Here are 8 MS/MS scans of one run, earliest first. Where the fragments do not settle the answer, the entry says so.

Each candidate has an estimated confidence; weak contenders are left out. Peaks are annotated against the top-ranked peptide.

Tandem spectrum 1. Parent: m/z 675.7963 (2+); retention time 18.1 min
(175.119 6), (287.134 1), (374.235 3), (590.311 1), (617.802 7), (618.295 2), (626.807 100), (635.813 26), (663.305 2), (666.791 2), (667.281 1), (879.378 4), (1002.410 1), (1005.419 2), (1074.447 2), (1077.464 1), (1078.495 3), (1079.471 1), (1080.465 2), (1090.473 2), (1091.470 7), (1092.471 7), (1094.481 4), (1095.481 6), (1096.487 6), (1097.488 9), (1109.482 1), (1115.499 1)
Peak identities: 175.12: y1 +R; 663.31: y6; 879.38: y8 +SE; 287.13: y2-NH3; 590.31: b3-H3PO4; 1078.50: b8-H3PO4; 626.81: precursor-H3PO4(2+); 666.79: precursor-H2O(2+); 667.28: precursor-NH3(2+)
Top candidate: [TMTpro]-S[Phospho]SENSSAER (90%)
Mass error: -0.3 ppm; Backbone bonds with an ion: 3 of 8; Protein: Transcription factor 7-like 2 (TCF7L2, Q9NQB0); Species: Homo sapiens; Measured neutral mass: 1349.578 Da

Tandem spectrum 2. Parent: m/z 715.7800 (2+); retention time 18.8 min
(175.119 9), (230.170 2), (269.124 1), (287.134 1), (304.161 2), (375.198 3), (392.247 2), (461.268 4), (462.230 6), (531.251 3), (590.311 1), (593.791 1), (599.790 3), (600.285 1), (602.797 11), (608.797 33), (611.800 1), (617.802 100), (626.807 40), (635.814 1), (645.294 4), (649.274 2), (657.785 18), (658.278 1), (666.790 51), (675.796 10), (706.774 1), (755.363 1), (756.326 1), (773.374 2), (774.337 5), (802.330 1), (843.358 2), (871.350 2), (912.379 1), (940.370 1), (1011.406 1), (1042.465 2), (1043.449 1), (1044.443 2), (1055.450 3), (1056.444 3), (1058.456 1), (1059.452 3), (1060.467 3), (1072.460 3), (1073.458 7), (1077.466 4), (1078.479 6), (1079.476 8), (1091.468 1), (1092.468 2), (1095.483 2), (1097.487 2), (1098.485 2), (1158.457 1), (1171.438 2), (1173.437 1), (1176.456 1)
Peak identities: 175.12: y1 +R; 304.16: y2 +E; 375.20: y3 +A; 462.23: y4 +S; 392.25: b1 +[TMTpro]-S; 802.33: b4 +S[Phospho]EN; 287.13: y2-NH3; 645.29: y6-H3PO4; 774.34: y7-H3PO4; 461.27: b2-H3PO4; 590.31: b3-H3PO4; 871.35: b5-H3PO4; 1158.46: b8-H3PO4; 531.25: a2; 666.79: precursor-H3PO4(2+); 706.77: precursor-H2O(2+)
Top candidate: [TMTpro]-SS[Phospho]ENS[Phospho]SAER (95%)
Mass error: +0.4 ppm; Backbone bonds with an ion: 6 of 8; Protein: Transcription factor 7-like 2 (TCF7L2, Q9NQB0); Species: Homo sapiens; Measured neutral mass: 1429.545 Da

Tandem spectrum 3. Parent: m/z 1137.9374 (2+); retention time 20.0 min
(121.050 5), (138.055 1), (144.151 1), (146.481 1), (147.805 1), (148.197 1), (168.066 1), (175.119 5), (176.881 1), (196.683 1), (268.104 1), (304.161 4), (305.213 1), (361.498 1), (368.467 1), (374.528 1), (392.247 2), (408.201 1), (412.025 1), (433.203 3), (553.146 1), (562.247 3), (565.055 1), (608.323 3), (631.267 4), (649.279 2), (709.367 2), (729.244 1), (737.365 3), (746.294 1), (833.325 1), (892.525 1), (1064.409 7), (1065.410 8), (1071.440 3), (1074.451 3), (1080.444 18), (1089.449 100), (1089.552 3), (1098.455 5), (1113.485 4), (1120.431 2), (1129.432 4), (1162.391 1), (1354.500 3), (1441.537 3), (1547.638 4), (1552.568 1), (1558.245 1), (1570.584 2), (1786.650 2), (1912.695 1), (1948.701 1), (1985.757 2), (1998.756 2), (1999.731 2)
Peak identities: 175.12: y1 +R; 304.16: y2 +E; 433.20: y3 +E; 562.25: y4 +E; 729.24: y5 +S[Phospho]; 1162.39: y10; 392.25: b1 +[TMTpro]-S; 608.32: b3 +SE; 737.37: b4 +E; 1113.49: b8; 631.27: y5-H3PO4; 746.29: y6-H3PO4; 833.33: y7-H3PO4; 1064.41: y10-H3PO4; 709.37: a4; 1129.43: precursor-NH3(2+); 305.21: whole tag; 1065.41: y10-H3PO4+i
Top candidate: [TMTpro]-SSEESSSDSGSSDS[Phospho]EEER (95%)
Mass error: -0.6 ppm; Backbone bonds with an ion: 9 of 17; Protein: Bromodomain-containing protein 3 (BRD3, Q15059); Species: Homo sapiens; Measured neutral mass: 2273.860 Da

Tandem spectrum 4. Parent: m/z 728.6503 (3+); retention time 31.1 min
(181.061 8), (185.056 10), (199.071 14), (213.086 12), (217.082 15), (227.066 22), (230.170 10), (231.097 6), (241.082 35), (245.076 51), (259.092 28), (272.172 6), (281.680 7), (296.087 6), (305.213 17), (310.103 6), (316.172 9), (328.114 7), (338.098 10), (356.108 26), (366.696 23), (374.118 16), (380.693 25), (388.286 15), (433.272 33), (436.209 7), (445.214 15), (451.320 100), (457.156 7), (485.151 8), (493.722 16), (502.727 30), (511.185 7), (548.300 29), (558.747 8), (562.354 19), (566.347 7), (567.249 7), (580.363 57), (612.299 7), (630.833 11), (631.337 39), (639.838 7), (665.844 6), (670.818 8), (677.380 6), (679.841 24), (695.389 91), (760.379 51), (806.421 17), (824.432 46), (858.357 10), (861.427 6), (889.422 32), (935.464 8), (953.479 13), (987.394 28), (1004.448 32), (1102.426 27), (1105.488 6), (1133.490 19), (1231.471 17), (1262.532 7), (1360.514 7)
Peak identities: 451.32: y1 +K[TMTpro]; 580.36: y2 +E; 695.39: y3 +D; 824.43: y4 +E; 953.48: y5 +E; 433.27: b1 +[TMTpro]-Q; 548.30: b2 +D; 858.36: b4 +T[Phospho]E; 987.39: b5 +E; 1102.43: b6 +D; 1231.47: b7 +E; 1360.51: b8 +E; 562.35: y2-H2O; 281.68: y2-H2O(2+); 677.38: y3-H2O; 806.42: y4-H2O; 935.46: y5-H2O; 631.34: b3-H3PO4; 760.38: b4-H3PO4; 889.42: b5-H3PO4; 1004.45: b6-H3PO4; 1133.49: b7-H3PO4; 1262.53: b8-H3PO4; 217.08: internal ED-CO; 227.07: internal ED-H2O; 231.10: internal EE-CO; 241.08: internal EE-H2O; 245.08: internal ED; 259.09: internal EE; 356.11: internal EED-H2O; 374.12: internal EED; 305.21: whole tag
Top candidate: [TMTpro]-QDT[Phospho]EEDEEEDEK[TMTpro] (99%)
Mass error: +0.1 ppm; Backbone bonds with an ion: 10 of 11; Protein: Nuclear migration protein nudC (NUDC, Q9Y266); Species: Homo sapiens; Measured neutral mass: 2182.929 Da

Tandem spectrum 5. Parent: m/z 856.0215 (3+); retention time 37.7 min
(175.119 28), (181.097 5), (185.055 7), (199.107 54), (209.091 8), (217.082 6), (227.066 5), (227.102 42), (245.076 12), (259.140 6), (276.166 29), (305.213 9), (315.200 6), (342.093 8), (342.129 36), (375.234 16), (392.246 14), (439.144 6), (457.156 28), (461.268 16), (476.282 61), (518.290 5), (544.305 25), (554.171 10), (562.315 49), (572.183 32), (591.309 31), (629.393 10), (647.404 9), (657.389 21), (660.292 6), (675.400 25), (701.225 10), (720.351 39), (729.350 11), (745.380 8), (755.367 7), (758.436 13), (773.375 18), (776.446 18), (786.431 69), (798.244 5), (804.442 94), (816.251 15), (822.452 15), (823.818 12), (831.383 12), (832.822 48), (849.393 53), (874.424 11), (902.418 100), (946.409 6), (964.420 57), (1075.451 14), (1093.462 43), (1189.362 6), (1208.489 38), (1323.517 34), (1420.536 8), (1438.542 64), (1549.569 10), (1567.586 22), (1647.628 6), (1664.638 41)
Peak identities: 175.12: y1 +R; 276.17: y2 +T; 375.23: y3 +V; 476.28: y4 +T; 591.31: y5 +D; 720.35: y6 +E; 849.39: y7 +E; 964.42: y8 +D; 1093.46: y9 +E; 1208.49: y10 +D; 1323.52: y11 +D; 1438.54: y12 +D; 1567.59: y13 +E; 1664.64: y14 +P; 832.82: y14(2+); 392.25: b1 +[TMTpro]-S; 660.29: b3 +S[Phospho]T; 773.38: b4 +L; 902.42: b5 +E; 259.14: y2-NH3; 831.38: y7-H2O; 946.41: y8-H2O; 1075.45: y9-H2O; 1420.54: y12-H2O; 1549.57: y13-H2O; 823.82: y14-H2O(2+); 461.27: b2-H3PO4; 562.32: b3-H3PO4; 675.40: b4-H3PO4; 755.37: b4-H2O; 804.44: b5-H3PO4; 745.38: a4; 874.42: a5; 199.11: internal EP-CO; 209.09: internal EP-H2O; 217.08: internal DT; 227.07: internal ED-H2O; 227.10: internal EP; 245.08: internal ED; 342.13: internal PED; 457.16: internal PEDD; 572.18: internal PEDDD; 701.23: internal PEDDDE; 305.21: whole tag
Top candidate: [TMTpro]-SS[Phospho]TLEPEDDDEDEEDTVTR (90%) or [TMTpro]-SST[Phospho]LEPEDDDEDEEDTVTR (5%)
Mass error: -1.0 ppm; Backbone bonds with an ion: 17 of 18; Protein: Protein eva-1 homolog B (EVA1B, Q9NVM1); Species: Homo sapiens; Measured neutral mass: 2565.043 Da

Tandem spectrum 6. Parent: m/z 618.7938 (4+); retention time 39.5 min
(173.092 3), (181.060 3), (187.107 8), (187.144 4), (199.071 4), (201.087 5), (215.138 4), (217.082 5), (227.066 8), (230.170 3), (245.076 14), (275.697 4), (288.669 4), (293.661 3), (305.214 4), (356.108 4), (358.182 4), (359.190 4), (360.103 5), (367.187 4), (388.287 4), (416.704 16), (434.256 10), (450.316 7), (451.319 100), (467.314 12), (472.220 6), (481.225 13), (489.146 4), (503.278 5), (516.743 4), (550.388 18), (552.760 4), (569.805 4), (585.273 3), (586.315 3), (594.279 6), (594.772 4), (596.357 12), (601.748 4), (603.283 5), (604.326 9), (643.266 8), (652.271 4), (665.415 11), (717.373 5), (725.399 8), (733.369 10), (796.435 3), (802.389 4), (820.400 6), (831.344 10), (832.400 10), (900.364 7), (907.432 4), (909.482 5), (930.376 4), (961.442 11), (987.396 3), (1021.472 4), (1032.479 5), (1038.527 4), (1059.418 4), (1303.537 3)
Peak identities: 451.32: y1 +K[TMTpro]; 550.39: y2 +V; 275.70: y2(2+); 665.42: y3 +D; 909.48: y5 +DE; 1038.53: y6 +E; 434.26: b1 +[TMTpro]-E; 831.34: b4 +S[Phospho]TE; 503.28: b2-H3PO4; 604.33: b3-H3PO4; 733.37: b4-H3PO4; 820.40: b5-H3PO4; 900.36: b5-H2O; 907.43: b6-H3PO4; 987.40: b6-H2O; 1021.47: b7-H3PO4; 1303.54: b9-H2O; 187.14: internal TI-CO; 199.07: internal ES-H2O; 215.14: internal TI; 217.08: internal ES; 227.07: internal ED-H2O; 245.08: internal ED; 360.10: internal DED; 489.15: internal EDED; 305.21: whole tag
Top candidate: [TMTpro]-ES[Phospho]TESSNTTIEDEDVK[TMTpro] (85%) or [TMTpro]-EST[Phospho]ESSNTTIEDEDVK[TMTpro] (10%)
Mass error: +0.5 ppm; Backbone bonds with an ion: 7 of 15; Protein: Calcium/calmodulin-dependent protein kinase type II subunit delta (CAMK2D, Q13557); Species: Homo sapiens; Measured neutral mass: 2471.146 Da

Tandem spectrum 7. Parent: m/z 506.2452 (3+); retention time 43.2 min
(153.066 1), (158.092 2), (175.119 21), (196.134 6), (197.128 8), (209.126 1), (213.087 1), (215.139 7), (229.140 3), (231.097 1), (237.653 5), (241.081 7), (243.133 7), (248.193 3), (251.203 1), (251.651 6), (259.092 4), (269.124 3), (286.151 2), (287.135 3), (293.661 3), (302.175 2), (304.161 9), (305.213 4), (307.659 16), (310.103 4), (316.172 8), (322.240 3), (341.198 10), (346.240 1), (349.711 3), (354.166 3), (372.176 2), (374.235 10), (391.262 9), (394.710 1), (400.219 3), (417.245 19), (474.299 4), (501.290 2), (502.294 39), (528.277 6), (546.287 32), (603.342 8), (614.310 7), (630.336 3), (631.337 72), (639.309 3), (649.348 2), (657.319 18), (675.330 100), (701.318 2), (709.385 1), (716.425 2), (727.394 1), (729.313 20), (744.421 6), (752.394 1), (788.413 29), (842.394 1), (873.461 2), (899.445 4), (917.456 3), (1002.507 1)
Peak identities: 175.12: y1 +R; 304.16: y2 +E; 417.25: y3 +L; 209.13: y3(2+); 546.29: y4 +E; 675.33: y5 +E; 788.41: y6 +I; 394.71: y6(2+); 917.46: y7 +E; 729.31: b3 +[TMTpro]-S[Phospho]QE; 842.39: b4 +I; 158.09: y1-NH3; 286.15: y2-H2O; 287.14: y2-NH3; 400.22: y3-NH3; 528.28: y4-H2O; 657.32: y5-H2O; 899.45: y7-H2O; 502.29: b2-H3PO4; 631.34: b3-H3PO4; 744.42: b4-H3PO4; 873.46: b5-H3PO4; 1002.51: b6-H3PO4; 701.32: a3; 215.14: internal EI-CO; 231.10: internal EE-CO; 241.08: internal EE-H2O; 243.13: internal EI; 259.09: internal EE; 354.17: internal EIE-H2O; 372.18: internal EIE; 305.21: whole tag
Top candidate: [TMTpro]-S[Phospho]QEIEELER (99%)
Mass error: -0.3 ppm; Backbone bonds with an ion: 7 of 8; Protein: CBP80/20-dependent translation initiation factor (CTIF, O43310); Species: Homo sapiens; Measured neutral mass: 1515.714 Da

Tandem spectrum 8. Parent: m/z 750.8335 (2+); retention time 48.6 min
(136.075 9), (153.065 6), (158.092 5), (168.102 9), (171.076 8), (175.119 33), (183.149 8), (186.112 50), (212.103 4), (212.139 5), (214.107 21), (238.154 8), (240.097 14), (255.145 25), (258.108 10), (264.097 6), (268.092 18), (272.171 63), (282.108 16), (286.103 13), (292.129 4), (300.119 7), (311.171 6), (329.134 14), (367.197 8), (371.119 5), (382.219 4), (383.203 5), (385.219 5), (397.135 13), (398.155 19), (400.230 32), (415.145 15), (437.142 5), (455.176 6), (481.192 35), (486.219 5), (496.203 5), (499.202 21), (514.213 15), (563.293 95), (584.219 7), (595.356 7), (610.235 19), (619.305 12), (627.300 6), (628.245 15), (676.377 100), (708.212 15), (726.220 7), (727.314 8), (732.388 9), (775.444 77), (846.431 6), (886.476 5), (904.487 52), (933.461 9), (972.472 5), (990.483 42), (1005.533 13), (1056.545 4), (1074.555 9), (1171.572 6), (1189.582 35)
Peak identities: 175.12: y1 +R; 619.31: y5; 732.39: y6 +L; 846.43: y7 +N; 933.46: y8 +S; 990.48: y9 +G; 158.09: y1-NH3; 385.22: y3-H2O; 972.47: y9-H2O; 300.12: b3-H3PO4
Top candidate: [Acetyl]-STS[Phospho]LGSNLSELDR (40%) or [Acetyl]-S[Phospho]TSLGSNLSELDR (30%) or [Acetyl]-ST[Phospho]SLGSNLSELDR (15%)
Protein: Paxillin (PXN, P49023); Species: Homo sapiens; Measured neutral mass: 1499.652 Da

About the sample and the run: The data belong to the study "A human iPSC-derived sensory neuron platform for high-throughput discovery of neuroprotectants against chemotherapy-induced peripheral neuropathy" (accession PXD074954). The origin of the sample is Homo sapiens. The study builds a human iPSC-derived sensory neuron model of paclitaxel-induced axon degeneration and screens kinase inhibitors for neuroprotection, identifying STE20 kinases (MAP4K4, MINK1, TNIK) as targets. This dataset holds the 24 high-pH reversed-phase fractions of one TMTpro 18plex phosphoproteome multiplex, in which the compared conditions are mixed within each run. Sample conditions: run type: fraction series; extract: Fe-NTA phosphopeptide enrichment; fraction: 5. The sample was digested using trypsin. Spectra were acquired by HCD fragmentation; the instrument was Orbitrap Ascend.